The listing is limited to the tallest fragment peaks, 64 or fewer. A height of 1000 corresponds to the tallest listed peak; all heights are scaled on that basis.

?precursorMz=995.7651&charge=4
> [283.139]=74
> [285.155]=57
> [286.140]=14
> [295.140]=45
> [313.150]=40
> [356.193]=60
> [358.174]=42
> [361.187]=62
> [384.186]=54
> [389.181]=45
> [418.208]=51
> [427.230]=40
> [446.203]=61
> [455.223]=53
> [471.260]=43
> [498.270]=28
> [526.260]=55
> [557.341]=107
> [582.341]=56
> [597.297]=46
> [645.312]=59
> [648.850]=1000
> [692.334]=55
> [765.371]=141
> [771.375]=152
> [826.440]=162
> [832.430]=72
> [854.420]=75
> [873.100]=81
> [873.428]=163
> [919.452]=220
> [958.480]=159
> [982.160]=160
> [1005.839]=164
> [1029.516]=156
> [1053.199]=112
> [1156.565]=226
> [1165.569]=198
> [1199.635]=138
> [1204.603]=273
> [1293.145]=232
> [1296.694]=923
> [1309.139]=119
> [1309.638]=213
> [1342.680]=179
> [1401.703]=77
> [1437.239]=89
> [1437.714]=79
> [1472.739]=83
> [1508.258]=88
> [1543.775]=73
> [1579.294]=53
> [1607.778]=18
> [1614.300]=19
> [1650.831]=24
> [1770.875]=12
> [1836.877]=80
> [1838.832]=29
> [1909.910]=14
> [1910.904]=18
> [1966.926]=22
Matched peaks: y5 = 557.341; y8 = 826.440; y11 = 1199.635; y12 = 1296.694; y12^2 = 648.850; b16^2 = 854.420; b17 = 1836.877; b18^3 = 645.312; b22^2 = 1165.569; b25^2 = 1293.145; b26^2 = 1342.680; y27-18^2 = 1437.239; b22-18^2 = 1156.565; int(PPY) = 358.174; int(PPYI) = 471.260
Sequence: LSDPQLSGPGHMRPSFEPPPTTIAAVPPYIGPDTPALR
Reliability: weak
Next best: nothing close
Measured neutral mass: 3979.031 Da

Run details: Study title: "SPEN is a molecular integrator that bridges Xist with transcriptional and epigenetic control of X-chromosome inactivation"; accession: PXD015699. The sample was taken from Mus musculus. Recorded for this sample: material: nuclear extract; extract: GFP-trap immunoprecipitate. Digestion of the proteins employed trypsin. Acquired on Q Exactive HF-X with HCD.